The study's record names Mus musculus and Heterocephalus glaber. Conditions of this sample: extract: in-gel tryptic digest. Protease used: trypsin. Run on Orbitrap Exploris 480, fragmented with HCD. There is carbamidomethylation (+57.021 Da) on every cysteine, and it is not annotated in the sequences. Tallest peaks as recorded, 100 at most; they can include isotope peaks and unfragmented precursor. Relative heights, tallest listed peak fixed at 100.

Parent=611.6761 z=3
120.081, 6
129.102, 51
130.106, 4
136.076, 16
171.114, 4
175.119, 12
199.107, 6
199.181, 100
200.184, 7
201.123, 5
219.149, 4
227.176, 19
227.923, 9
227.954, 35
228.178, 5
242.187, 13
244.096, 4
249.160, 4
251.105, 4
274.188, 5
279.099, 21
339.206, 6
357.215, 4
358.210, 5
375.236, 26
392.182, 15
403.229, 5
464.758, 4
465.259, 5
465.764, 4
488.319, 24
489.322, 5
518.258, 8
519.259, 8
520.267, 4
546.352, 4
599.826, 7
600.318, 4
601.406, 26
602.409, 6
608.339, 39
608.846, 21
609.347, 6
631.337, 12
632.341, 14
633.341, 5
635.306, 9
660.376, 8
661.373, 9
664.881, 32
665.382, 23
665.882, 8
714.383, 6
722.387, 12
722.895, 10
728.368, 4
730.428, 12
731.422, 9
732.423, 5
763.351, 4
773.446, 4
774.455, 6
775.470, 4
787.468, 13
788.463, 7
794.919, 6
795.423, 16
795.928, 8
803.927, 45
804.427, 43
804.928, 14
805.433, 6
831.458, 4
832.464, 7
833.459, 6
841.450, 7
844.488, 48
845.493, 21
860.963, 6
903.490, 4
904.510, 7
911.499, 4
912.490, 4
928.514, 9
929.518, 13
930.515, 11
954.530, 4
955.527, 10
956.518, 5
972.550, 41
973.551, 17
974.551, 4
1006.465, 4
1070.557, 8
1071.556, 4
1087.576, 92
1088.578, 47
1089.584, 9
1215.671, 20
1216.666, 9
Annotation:
199.181,a_2
1087.576,y_10
844.488,y_8
1088.578,y_10 13C
803.927,y_14²⁺
804.427,y_14²⁺ 13C
972.550,y_9
608.339,y_11²⁺
664.881,y_12²⁺
375.236,y_3
601.406,y_5
488.319,y_4
665.382,y_12²⁺ 13C
608.846,y_11²⁺ 13C
279.099,YD internal
845.493,y_8 13C
1215.671,y_11
227.176,b_2
973.551,y_9 13C
136.076,imm. Y
392.182,IYD internal
804.928,y_14²⁺ 13C2
787.468,y_7
242.187,LK internal
175.119,y_1
955.527,y_9-NH3
1089.584,y_10 13C2
1216.666,y_11 13C
1070.557,y_10-NH3
665.882,y_12²⁺ 13C2
200.184,a_2 13C
599.826,y_11-NH3²⁺
794.919,y_14-H2O²⁺
609.347,y_11²⁺ 13C2
805.433,y_14²⁺ 13C3
602.409,y_5 13C
201.123,LS internal
489.322,y_4 13C
358.210,y_3-NH3
228.178,b_2 13C
1071.556,y_10-NH3 13C
251.105,YD-CO internal
357.215,y_6-NH3²⁺
954.530,y_9-H2O
974.551,y_9 13C2
ID: LIYDLKDQGGELLSLR
Probability: 99%
Error: +1.1 ppm
Cleavages seen: 11 of 15
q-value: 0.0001